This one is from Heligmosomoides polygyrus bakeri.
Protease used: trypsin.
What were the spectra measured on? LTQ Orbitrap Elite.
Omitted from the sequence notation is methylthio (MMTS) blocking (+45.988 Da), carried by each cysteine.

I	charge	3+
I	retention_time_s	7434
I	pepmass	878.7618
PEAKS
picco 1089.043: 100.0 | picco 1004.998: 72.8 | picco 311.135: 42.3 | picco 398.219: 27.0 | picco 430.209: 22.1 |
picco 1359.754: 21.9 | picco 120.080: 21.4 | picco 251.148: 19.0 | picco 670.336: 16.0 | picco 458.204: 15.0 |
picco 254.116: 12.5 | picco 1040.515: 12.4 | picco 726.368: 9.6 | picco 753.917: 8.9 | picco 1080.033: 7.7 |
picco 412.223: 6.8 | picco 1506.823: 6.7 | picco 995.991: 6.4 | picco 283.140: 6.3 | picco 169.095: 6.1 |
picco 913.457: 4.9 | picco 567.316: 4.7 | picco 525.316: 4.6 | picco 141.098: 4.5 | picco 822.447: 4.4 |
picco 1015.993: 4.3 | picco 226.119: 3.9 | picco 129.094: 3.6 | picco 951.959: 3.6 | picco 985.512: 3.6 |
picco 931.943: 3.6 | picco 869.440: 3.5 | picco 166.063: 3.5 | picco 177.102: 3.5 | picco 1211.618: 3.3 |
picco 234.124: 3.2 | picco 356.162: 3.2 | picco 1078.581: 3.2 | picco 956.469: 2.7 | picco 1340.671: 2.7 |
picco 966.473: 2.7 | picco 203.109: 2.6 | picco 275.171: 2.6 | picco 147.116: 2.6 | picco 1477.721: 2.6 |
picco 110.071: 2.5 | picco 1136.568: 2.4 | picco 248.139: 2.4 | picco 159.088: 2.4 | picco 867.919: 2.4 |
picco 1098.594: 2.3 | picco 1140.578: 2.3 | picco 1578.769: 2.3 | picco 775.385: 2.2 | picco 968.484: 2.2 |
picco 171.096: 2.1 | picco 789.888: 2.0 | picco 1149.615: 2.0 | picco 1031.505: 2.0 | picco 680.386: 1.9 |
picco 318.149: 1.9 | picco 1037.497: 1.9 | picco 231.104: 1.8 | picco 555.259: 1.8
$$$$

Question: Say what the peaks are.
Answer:
* 110.071 = H immonium
* 120.080 = F immonium
* 147.116 = y1+
* 226.119 = a3+
* 251.148 = int(IH)
* 254.116 = b3+
* 275.171 = y2+
* 283.140 = a4+
* 311.135 = b4+
* 430.209 = a5+
* 458.204 = b5+
* 525.316 = y4+
* 555.259 = b6+
* 789.888 = y13++
* 913.457 = y7+
* 956.469 = y16++
* 995.991 = y17-H2O++
* 1004.998 = y17++
* 1031.505 = y18-H2O++
* 1040.515 = y18++
* 1080.033 = y19-H2O++
* 1089.043 = y19++
* 1140.578 = y9+
* 1211.618 = y10+
* 1340.671 = y11+
* 1477.721 = y12+
* 1578.769 = y13+

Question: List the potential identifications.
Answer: [Gln->pyro-Glu]-QAAGFPAPGYLTHEAVQWSDIHQK - 0.99

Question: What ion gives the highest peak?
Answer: You are looking at y19++ at m/z 1089.043, which corresponds to the last 19 residues (PAPGYLTHEAVQWSDIHQK), charge 2+.

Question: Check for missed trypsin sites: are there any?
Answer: None were missed.